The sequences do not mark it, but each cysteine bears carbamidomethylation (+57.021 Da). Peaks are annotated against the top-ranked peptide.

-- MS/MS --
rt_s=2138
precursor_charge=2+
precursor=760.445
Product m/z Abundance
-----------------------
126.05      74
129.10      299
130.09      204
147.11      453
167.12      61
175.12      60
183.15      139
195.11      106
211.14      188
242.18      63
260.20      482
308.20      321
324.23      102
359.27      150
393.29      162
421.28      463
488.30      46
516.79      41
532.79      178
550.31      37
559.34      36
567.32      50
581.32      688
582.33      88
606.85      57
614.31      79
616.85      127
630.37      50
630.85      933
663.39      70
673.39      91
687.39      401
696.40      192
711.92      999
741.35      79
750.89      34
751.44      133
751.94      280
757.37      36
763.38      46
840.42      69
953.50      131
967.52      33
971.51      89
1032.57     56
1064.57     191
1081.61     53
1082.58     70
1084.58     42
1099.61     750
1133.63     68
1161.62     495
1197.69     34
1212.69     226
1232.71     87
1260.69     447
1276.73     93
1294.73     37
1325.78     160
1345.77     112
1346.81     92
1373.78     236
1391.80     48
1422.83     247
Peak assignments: 129.10 = y1-H2O; 130.09 = y1-NH3; 147.11 = y1; 167.12 = a2; 183.15 = internal PI-CO; 195.11 = b2; 211.14 = internal PI; 242.18 = y2-H2O; 260.20 = y2; 308.20 = b3; 324.23 = internal PIL; 359.27 = y3; 393.29 = a4; 421.28 = b4; 488.30 = y4; 516.79 = b10(2+); 550.31 = y10(2+); 559.34 = y5; 581.32 = b11(2+); 606.85 = y11(2+); 630.85 = b12(2+); 663.39 = y12(2+); 687.39 = b13(2+); 711.92 = y13(2+); 751.44 = parent-H2O(2+); 751.94 = parent-NH3(2+); 1081.61 = y10-H2O; 1082.58 = y10-NH3; 1099.61 = y10; 1133.63 = a11; 1161.62 = b11; 1212.69 = y11; 1260.69 = b12; 1325.78 = y12; 1373.78 = b13; 1422.83 = y13
Match: PPILPSREAAEVLK (near certain)
Modifications: none; Intensity explained: 81%; Cleavages seen: 9 of 13; Neutral mass: 1518.875 Da; Order taken from the database: P5-A9

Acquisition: Conditions of this sample: run type: standard. Peptide fragmentation: HCD. Sample: chemically synthesised peptides.